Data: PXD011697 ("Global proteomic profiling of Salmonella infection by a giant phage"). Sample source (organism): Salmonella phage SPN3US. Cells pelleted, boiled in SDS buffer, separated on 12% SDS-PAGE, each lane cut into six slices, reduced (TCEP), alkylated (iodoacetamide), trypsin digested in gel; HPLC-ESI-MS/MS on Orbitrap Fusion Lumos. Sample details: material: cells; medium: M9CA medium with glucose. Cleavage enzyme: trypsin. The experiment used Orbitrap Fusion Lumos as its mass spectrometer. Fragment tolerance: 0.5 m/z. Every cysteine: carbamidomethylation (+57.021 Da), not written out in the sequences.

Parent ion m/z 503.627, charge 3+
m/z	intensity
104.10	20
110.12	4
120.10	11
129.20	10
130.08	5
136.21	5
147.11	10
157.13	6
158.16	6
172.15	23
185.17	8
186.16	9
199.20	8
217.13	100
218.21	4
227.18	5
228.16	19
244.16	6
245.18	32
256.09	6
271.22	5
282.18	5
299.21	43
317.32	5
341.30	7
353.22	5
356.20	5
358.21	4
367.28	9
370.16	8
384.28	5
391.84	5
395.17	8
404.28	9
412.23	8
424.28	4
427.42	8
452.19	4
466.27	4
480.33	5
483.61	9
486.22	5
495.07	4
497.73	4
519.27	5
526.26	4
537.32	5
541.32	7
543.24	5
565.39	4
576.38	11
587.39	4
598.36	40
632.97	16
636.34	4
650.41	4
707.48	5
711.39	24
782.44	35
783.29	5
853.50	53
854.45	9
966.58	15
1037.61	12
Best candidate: MLLNALAALGHSGIK
P(correct): 0.99
Chemical formula: C67H117N19O18S | Explained intensity: 70% | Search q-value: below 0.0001
Marked peaks:
104.10,Imm-M
110.12,Imm-H
129.20,y1-18
147.11,y1
217.13,a2
227.18,b2-18
245.18,b2
271.22,y5(2+)
299.21,y3-18
317.32,y3
356.20,y7(2+)
358.21,b3
391.84,y8(2+)
404.28,y4
427.42,y9(2+)
483.61,y10(2+)
519.27,y11(2+)
526.26,b5-17
541.32,y5
543.24,b5
576.38,y12(2+)
598.36,y6
632.97,y13(2+)
711.39,y7
782.44,y8
783.29,y8 iso1
853.50,y9
854.45,y9 iso1
966.58,y10
1037.61,y11